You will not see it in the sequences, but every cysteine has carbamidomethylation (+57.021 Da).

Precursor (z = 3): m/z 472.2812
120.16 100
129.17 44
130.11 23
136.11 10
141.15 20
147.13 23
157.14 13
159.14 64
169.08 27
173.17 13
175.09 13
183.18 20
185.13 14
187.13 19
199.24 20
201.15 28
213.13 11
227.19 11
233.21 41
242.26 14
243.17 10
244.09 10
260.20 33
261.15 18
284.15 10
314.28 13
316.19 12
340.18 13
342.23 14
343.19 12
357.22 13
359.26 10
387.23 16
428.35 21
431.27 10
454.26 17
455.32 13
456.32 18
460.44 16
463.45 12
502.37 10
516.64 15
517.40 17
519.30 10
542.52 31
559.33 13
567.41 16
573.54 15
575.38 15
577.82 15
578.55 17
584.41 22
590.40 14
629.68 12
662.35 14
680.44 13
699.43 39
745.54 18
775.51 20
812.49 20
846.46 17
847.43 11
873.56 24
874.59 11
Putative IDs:
1) FLAPIKADLGELK 0.99
PTMs: none | Precursor mass error: -1.0 ppm | Share of listed intensity explained: 29% | Order taken from the database: F1-A3, P4-I5, K6-D8, L9-E11
Interpreted peaks:
120.16 100 imm F
129.17 44 y1-H2O
130.11 23 n/a
136.11 10 n/a
141.15 20 n/a
147.13 23 y1
157.14 13 n/a
159.14 64 n/a
169.08 27 n/a
173.17 13 n/a
175.09 13 n/a
183.18 20 n/a
185.13 14 n/a
187.13 19 n/a
199.24 20 n/a
201.15 28 n/a
213.13 11 n/a
227.19 11 n/a
233.21 41 a2
242.26 14 y2-H2O
243.17 10 n/a
244.09 10 n/a
260.20 33 y2
261.15 18 n/a
284.15 10 n/a
314.28 13 n/a
316.19 12 n/a
340.18 13 n/a
342.23 14 n/a
343.19 12 n/a
357.22 13 n/a
359.26 10 n/a
387.23 16 n/a
428.35 21 n/a
431.27 10 n/a
454.26 17 n/a
455.32 13 n/a
456.32 18 n/a
460.44 16 n/a
463.45 12 n/a
502.37 10 n/a
516.64 15 n/a
517.40 17 n/a
519.30 10 n/a
542.52 31 y10++
559.33 13 y5
567.41 16 n/a
573.54 15 n/a
575.38 15 n/a
577.82 15 n/a
578.55 17 b11++
584.41 22 n/a
590.40 14 n/a
629.68 12 n/a
662.35 14 n/a
680.44 13 n/a
699.43 39 n/a
745.54 18 n/a
775.51 20 n/a
812.49 20 n/a
846.46 17 n/a
847.43 11 n/a
873.56 24 y8
874.59 11 y8 13C

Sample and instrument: Derived from Exaiptasia diaphana. Experimental condition: material: host tissue fraction (symbionts removed). The enzyme used for digestion was trypsin. Fragment spectra were generated by HCD and measured on Orbitrap Fusion Lumos. Low-resolution MS/MS; allow 0.5 m/z on fragment masses.